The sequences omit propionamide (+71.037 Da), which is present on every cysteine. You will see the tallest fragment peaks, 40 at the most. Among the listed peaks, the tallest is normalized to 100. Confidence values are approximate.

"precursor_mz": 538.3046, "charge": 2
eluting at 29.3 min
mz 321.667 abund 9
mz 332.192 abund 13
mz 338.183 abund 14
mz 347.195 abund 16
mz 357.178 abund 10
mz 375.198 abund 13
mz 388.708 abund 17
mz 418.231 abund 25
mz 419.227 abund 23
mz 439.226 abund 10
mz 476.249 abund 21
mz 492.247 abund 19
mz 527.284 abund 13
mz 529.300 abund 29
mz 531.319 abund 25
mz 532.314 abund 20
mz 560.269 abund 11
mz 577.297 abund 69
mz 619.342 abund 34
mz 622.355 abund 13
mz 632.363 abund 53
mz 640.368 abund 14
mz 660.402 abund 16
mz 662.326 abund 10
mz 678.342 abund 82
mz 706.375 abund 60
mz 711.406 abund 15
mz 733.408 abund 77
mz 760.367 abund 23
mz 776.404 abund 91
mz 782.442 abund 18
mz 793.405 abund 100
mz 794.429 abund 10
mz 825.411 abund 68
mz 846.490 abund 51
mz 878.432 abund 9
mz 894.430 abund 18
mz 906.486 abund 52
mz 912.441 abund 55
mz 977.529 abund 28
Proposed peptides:
* QTLTTIAAEK (0.99)
Modifications: none; Elemental formula: C46H82N12O17; Monoisotopic mass: 1074.5921 Da; Share of listed intensity explained: 27%; Bonds covered: 6 of 9; Source protein: Stomatin (STOM, P27105); Protein positions: 254-263; Protein's organism: Homo sapiens; Neutral mass: 1074.595 Da; Order not fixed by the main ion series: Q1-T2, A8-K10
Ion assignments:
mz 321.667 abund 9 ?
mz 332.192 abund 13 ?
mz 338.183 abund 14 ?
mz 347.195 abund 16 y3
mz 357.178 abund 10 ?
mz 375.198 abund 13 ?
mz 388.708 abund 17 ?
mz 418.231 abund 25 y4
mz 419.227 abund 23 ?
mz 439.226 abund 10 ?
mz 476.249 abund 21 ?
mz 492.247 abund 19 ?
mz 527.284 abund 13 b5-H2O
mz 529.300 abund 29 prec-H2O++
mz 531.319 abund 25 y5
mz 532.314 abund 20 ?
mz 560.269 abund 11 ?
mz 577.297 abund 69 ?
mz 619.342 abund 34 ?
mz 622.355 abund 13 ?
mz 632.363 abund 53 y6
mz 640.368 abund 14 b6-H2O
mz 660.402 abund 16 ?
mz 662.326 abund 10 ?
mz 678.342 abund 82 ?
mz 706.375 abund 60 ?
mz 711.406 abund 15 b7-H2O
mz 733.408 abund 77 y7
mz 760.367 abund 23 ?
mz 776.404 abund 91 ?
mz 782.442 abund 18 b8-H2O
mz 793.405 abund 100 ?
mz 794.429 abund 10 ?
mz 825.411 abund 68 ?
mz 846.490 abund 51 y8
mz 878.432 abund 9 ?
mz 894.430 abund 18 ?
mz 906.486 abund 52 ?
mz 912.441 abund 55 ?
mz 977.529 abund 28 ?

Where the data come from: The sample originates from Homo sapiens. Conditions of this sample: material: cerebral cortex; clinical group: Alzheimer disease; extract: sarkosyl-insoluble fraction. Proteins were proteolysed with trypsin. Acquired on timsTOF Pro.